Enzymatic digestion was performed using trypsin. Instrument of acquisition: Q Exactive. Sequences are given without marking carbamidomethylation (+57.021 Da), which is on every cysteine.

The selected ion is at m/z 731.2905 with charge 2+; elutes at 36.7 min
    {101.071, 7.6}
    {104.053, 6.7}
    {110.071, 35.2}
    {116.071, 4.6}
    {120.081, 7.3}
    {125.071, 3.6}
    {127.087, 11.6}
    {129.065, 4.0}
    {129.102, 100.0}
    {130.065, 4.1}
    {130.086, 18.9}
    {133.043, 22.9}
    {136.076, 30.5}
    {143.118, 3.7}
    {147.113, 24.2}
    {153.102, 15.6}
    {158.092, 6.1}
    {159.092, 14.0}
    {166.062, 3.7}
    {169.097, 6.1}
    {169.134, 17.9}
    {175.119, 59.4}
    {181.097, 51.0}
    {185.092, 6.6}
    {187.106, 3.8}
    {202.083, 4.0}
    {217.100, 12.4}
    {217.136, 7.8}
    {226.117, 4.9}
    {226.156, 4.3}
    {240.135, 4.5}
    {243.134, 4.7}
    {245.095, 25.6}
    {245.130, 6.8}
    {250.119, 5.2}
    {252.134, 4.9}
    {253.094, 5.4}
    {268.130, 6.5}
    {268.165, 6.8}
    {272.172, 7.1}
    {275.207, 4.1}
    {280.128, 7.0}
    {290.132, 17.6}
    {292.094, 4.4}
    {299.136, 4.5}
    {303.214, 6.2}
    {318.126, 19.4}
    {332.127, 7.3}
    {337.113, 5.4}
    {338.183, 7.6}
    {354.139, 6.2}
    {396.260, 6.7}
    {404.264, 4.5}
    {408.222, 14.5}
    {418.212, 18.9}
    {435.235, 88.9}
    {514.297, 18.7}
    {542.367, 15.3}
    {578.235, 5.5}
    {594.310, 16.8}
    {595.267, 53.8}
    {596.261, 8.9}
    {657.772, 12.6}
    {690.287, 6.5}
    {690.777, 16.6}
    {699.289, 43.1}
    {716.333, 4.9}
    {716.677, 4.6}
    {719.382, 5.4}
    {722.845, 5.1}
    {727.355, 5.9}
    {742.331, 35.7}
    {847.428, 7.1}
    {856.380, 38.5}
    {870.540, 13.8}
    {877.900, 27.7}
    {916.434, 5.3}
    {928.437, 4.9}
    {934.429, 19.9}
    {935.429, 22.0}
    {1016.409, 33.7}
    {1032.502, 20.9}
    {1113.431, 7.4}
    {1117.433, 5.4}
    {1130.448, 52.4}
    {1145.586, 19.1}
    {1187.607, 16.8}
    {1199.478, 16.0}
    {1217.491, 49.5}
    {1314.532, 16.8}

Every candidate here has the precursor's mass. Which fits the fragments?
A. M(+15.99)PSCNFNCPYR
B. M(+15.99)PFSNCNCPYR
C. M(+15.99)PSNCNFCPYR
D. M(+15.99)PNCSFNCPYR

Candidate C. b and y ion matches: 11 for A, 8 for B, 13 for C and 9 for D.

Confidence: confident, 99%
Peak assignments: 435.24 y3, 175.12 y1, 595.27 y4, 1130.45 y8, 181.10 b2-CH4SO, 1217.49 y9, 699.29 parent-CH4SO 2+, 856.38 y6, 742.33 y5, 1016.41 y7, 136.08 imm(Y), 245.10 b2, 133.04 imm(C(cam)), 418.21 y3-NH3, 1314.53 y10, 1199.48 y9-H2O, 657.77 y10 2+, 217.10 a2, 338.18 y2, 1113.43 y8-NH3, 120.08 imm(F), 332.13 b3, 104.05 imm(M), 185.09 int. PS, 268.13 b3-CH4SO, 158.09 y1-NH3, 578.24 y4-NH3, 299.14 int. PSN, 202.08 int. SN